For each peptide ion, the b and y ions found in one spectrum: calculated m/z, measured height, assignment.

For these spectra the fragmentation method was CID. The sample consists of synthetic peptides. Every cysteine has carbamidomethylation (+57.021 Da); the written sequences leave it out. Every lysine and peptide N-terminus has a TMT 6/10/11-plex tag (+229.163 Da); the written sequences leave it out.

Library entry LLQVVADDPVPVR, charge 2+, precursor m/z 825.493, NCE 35
peak 343.254 3 "b1+"
peak 371.240 3 "y3+"
peak 456.338 4 "b2+"
peak 567.361 100 "y5+"
peak 584.397 6 "b3+"
peak 682.388 13 "y6+"
peak 683.465 13 "b4+"
peak 782.534 9 "b5+"
peak 797.415 14 "y7+"
peak 853.571 4 "b6+"
peak 868.452 2 "y8+"
peak 967.521 3 "y9+"
peak 968.598 25 "b7+"
peak 1066.589 3 "y10+"
peak 1083.625 75 "b8+"
peak 1194.648 2 "y11+"
peak 1279.746 2 "b10+"
peak 1307.732 3 "y12+"

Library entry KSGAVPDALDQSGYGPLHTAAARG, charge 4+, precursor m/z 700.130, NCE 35
peak 223.130 1 "y5++"
peak 228.458 1 "y7+++"
peak 232.140 2 "y2+"
peak 273.653 1 "y6++"
peak 294.218 2 "b1++"
peak 303.178 4 "y3+"
peak 317.510 1 "y10+++"
peak 337.734 3 "b2++"
peak 342.183 7 "y7++"
peak 366.244 6 "b3++"
peak 371.865 3 "y11+++"
peak 374.215 7 "y4+"
peak 390.872 2 "y12+++"
peak 398.725 2 "y8++"
peak 401.763 20 "b4++"
peak 445.252 17 "y5+"
peak 447.251 11 "y9++"
peak 451.297 65 "b5++"
peak 462.569 3 "y14+++"
peak 475.762 20 "y10++"
peak 499.824 5 "b6++"
peak 500.911 7 "y15+++"
peak 538.606 4 "y16+++"
peak 546.299 41 "y6+"
peak 557.337 100 "b7++"
peak 585.804 15 "y12++"
peak 587.428 29 "b1+"
peak 592.856 65 "b8++"
peak 600.627 11 "y18+++"
peak 629.320 24 "y13++"
peak 632.978 14 "y19+++"
peak 649.398 76 "b9++"
peak 666.001 20 "y20+++"
peak 674.460 29 "b2+"
peak 683.358 42 "y7+"
peak 689.680 2 "y21+++"
peak 706.911 63 "b10++"
peak 731.482 3 "b3+"
peak 737.698 3 "y23+++"
peak 750.863 14 "y15++"
peak 751.407 24 "b18+++"
peak 770.940 24 "b11++"
peak 785.090 14 "b19+++"
peak 796.442 13 "y8+"
peak 802.519 17 "b4+"
peak 807.405 7 "y16++"
peak 808.769 12 "b20+++"
peak 814.456 21 "b12++"
peak 832.448 9 "b21+++"
peak 842.967 73 "b13++"
peak 856.127 8 "b22+++"
peak 893.495 39 "y9+"
peak 900.437 9 "y18++"
peak 901.587 31 "b5+"
peak 924.499 30 "b14++"
peak 948.964 14 "y19++"
peak 950.517 42 "y10+"
peak 953.010 24 "b15++"
peak 998.640 3 "b6+"
peak 1001.536 4 "b16++"
peak 1034.016 1 "y21++"
peak 1058.078 9 "b17++"
peak 1106.043 2 "y23++"
peak 1113.667 9 "b7+"
peak 1170.601 10 "y12+"
peak 1177.131 1 "b19++"
peak 1184.704 2 "b8+"
peak 1257.633 6 "y13+"
peak 1385.692 1 "y14+"
peak 1412.815 1 "b10+"

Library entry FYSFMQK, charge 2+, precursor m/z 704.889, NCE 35
peak 376.276 53 "y1+"
peak 377.239 80 "b1+"
peak 435.241 5 "y5++"
peak 504.334 40 "y2+"
peak 540.302 60 "b2+"
peak 627.334 55 "b3+"
peak 635.375 45 "y3+"
peak 774.402 37 "b4+"
peak 782.443 45 "y4+"
peak 869.475 91 "y5+"
peak 905.443 36 "b5+"
peak 1032.539 100 "y6+"
peak 1033.501 97 "b6+"